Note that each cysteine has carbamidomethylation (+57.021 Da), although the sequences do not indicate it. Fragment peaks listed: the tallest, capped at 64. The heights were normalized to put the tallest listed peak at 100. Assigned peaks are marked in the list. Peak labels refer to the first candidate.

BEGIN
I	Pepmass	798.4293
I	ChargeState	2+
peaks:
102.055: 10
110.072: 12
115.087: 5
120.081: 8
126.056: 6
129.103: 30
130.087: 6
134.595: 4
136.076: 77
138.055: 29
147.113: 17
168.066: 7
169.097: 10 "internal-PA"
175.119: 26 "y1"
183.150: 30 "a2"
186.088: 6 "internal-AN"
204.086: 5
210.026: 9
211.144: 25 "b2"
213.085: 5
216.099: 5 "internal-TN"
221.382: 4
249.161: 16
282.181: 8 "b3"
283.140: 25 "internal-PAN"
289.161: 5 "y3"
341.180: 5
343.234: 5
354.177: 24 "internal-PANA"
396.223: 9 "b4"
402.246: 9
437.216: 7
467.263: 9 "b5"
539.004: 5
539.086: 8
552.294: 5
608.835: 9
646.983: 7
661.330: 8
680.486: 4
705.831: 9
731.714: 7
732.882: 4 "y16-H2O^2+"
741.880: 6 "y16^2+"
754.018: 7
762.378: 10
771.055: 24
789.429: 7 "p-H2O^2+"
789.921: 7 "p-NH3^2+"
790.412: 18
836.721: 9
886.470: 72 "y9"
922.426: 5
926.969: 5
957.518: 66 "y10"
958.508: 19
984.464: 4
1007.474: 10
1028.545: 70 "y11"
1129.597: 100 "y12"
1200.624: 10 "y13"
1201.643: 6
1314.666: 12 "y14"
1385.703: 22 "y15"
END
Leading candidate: LPANATAASPVTNVGGR
P(correct): 0.99
Next best: -
Molecular formula: C67H114N22O23
Theoretical neutral mass: 1594.8427 Da
Precursor mass error: +0.8 ppm
Cleavages seen: 10 of 16
Protein: PIH1 domain-containing protein 1 (Tb09.211.1870, Q38DW7)
Location: 223-239
Precursor neutral mass: 1594.844 Da

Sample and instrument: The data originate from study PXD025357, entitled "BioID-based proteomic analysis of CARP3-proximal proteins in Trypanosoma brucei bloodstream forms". The analysed material came from Trypanosoma brucei. The sample: material: cells; time: bloodstream form. Digested with trypsin. Instrument for these spectra: Q Exactive. The peak lists were processed by MaxQuant, which moves fragments of known charge to their 1+ m/z.